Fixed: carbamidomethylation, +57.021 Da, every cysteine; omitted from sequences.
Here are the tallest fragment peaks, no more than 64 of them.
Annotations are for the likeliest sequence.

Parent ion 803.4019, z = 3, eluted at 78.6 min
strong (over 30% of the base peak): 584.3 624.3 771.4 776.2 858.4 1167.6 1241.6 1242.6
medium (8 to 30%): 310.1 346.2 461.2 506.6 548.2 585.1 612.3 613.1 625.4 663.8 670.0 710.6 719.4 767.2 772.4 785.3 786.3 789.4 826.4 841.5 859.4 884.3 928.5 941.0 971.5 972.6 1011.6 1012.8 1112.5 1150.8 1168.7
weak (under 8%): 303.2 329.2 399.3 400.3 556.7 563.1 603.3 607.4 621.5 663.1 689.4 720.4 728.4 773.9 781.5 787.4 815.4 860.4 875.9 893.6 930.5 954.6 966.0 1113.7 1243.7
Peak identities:
346.2	y2 +K[Carbamyl]R
461.2	y3 +D
624.3	y4 +Y
771.4	y5 +F
858.4	y6 +S
971.5	y7 +I
1167.6	y9 +PV
584.3	y9++
399.3	b3 +RLE
826.4	b6 +TYY
1011.6	b8 +NA
1112.5	b9 +T
556.7	b9++
1241.6	b10 +E
621.5	b10++
670.0	b11++ +P
719.4	b12++ +V
776.2	b13++ +I
329.2	y2-NH3
612.3	b10-H2O++
710.6	b12-H2O++
548.2	b9-NH3++ or b9-H2O++
625.4	y4 isotope
772.4	y5 isotope
859.4	y6 isotope
972.6	y7 isotope
1012.8	b8 isotope
1168.7	y9 isotope
1242.6	b10 isotope
Putative peptide: RLETYYNATEPVISFYDK[Carbamyl]R (0.90)
PTMs: carbamylation on K18 | Molecular formula: C109H162N28O34 | Theoretical neutral mass: 2407.1808 Da | Precursor mass error: +1.3 ppm | Cleavages seen: 12 of 18 | Source protein: Adenylate kinase isoenzyme 1 (Ak1, Q9R0Y5) | Location: 149-167 | Taxon: Mus musculus | Measured neutral mass: 2407.184 Da | Order taken from the database: R1-E3, T4-Y6, N7-A8, K18-R19

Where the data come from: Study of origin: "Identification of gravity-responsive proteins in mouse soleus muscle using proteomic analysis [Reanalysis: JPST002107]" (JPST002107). Species of origin: Mus musculus. Conditions of this sample: strain: C57BL/6J; material: soleus muscle; treatment: spaceflight. For digestion, trypsin was used. MS used: LTQ Orbitrap Elite. Expect fragment mass errors of up to 0.5 m/z.